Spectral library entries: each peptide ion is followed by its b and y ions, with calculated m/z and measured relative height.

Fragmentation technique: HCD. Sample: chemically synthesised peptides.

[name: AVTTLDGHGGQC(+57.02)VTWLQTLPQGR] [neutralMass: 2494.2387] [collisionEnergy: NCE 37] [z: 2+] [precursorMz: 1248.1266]
171.113 14 <b2>
175.119 11 <y1>
232.140 11 <y2>
272.160 6 <b3>
457.252 100 <y4>
570.336 20 <y5>
671.383 19 <y6>
795.400 10 <b8>
799.442 28 <y7>
852.421 7 <b9>
909.442 6 <b10>
912.526 23 <y8>
919.460 9 <y16²⁺>
1037.501 7 <b11>
1098.605 19 <y9>
1197.532 5 <b12>
1199.653 27 <y10>
1298.722 9 <y11>
1397.648 3 <b14>
1458.752 11 <y12>
1586.811 3 <y13>
1643.832 11 <y14>
1700.854 27 <y15>
1894.934 4 <y17>

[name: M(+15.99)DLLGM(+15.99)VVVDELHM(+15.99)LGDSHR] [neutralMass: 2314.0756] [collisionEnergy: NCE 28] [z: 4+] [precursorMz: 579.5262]
175.119 6 <y1>
263.070 5 <b2>
286.133 1 <y5²⁺>
376.154 5 <b3>
399.210 4 <y3>
475.558 5 <y12³⁺>
484.722 7 <y8²⁺>
489.238 5 <b4>
541.264 7 <y9²⁺>
546.259 12 <b5>
571.258 4 <y5>
605.785 7 <y10²⁺>
663.299 38 <y11²⁺>
684.342 5 <y6>
693.295 27 <b6>
712.833 100 <y12²⁺>
714.329 4 <b19³⁺>
762.367 37 <y13²⁺>
792.363 24 <b7>
811.901 12 <y14²⁺>
831.378 5 <y7>
891.431 3 <b8>
968.437 3 <y8>

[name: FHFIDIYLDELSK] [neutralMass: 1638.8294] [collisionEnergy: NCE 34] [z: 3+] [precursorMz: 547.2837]
147.113 10 <y1>
234.145 41 <y2>
285.135 67 <b2>
330.661 2 <b5²⁺>
347.229 22 <y3>
352.695 4 <y6²⁺>
432.203 46 <b3>
434.227 2 <y7²⁺>
476.271 26 <y4>
545.287 11 <b4>
591.298 94 <y5>
660.314 98 <b5>
704.383 100 <y6>
773.398 67 <b6>
867.446 30 <y7>
936.461 16 <b7>
980.530 2 <y8>

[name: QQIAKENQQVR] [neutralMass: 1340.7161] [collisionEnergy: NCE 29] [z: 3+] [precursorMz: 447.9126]
175.119 37 <y1>
257.124 4 <b2>
274.187 28 <y2>
402.246 54 <y3>
451.246 64 <y7²⁺>
486.765 100 <y8²⁺>
530.305 39 <y4>
543.307 64 <y9²⁺>
644.347 48 <y5>
773.390 61 <y6>
901.485 16 <y7>
972.522 5 <y8>

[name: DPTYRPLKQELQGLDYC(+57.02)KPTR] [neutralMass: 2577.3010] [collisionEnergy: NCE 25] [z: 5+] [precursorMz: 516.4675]
175.119 7 <y1>
213.087 34 <b2>
314.135 4 <b3>
317.153 5 <b5²⁺>
331.176 3 <y5²⁺>
373.219 35 <y3>
412.708 39 <y6²⁺>
413.205 19 <y10³⁺>
422.222 4 <b7²⁺>
447.910 7 <b11³⁺>
450.899 3 <y11³⁺>
470.221 39 <y7²⁺>
490.596 11 <b12³⁺>
526.763 8 <y8²⁺>
547.298 6 <b14³⁺>
555.274 100 <y9²⁺>
585.641 10 <b15³⁺>
614.820 5 <b10²⁺>
619.303 34 <y10²⁺>
649.344 17 <y16³⁺>
661.345 14 <y5>
675.845 11 <y11²⁺>

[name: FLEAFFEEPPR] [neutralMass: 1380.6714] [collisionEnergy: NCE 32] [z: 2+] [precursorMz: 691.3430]
175.119 10 <y1>
261.160 65 <b2>
272.172 3 <y2>
369.224 88 <y3>
387.693 2 <y6²⁺>
390.202 28 <b3>
461.239 16 <b4>
498.267 30 <y4>
608.308 3 <b5>
627.310 37 <y5>
755.376 1 <b6>
774.378 83 <y6>
921.446 78 <y7>
992.484 75 <y8>
1121.526 100 <y9>
1234.610 6 <y10>

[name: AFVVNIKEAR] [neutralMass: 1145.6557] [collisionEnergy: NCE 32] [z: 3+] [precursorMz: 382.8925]
175.119 27 <y1>
219.113 20 <b2>
246.156 23 <y2>
252.150 2 <y4²⁺>
308.692 8 <y5²⁺>
318.181 2 <b3>
365.714 46 <y6²⁺>
375.199 31 <y3>
415.248 59 <y7²⁺>
417.250 9 <b4>
464.782 25 <y8²⁺>
503.294 89 <y4>
531.293 3 <b5>
538.317 4 <y9²⁺>
616.378 47 <y5>
730.421 100 <y6>
829.489 34 <y7>

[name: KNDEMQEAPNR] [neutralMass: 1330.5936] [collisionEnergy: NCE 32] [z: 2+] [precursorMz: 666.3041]
175.119 46 <y1>
358.172 34 <b3>
386.215 86 <y3>
457.252 57 <y4>
487.215 36 <b4>
586.294 40 <y5>
714.353 68 <y6>
845.393 73 <y7>
974.436 39 <y8>
1089.463 100 <y9>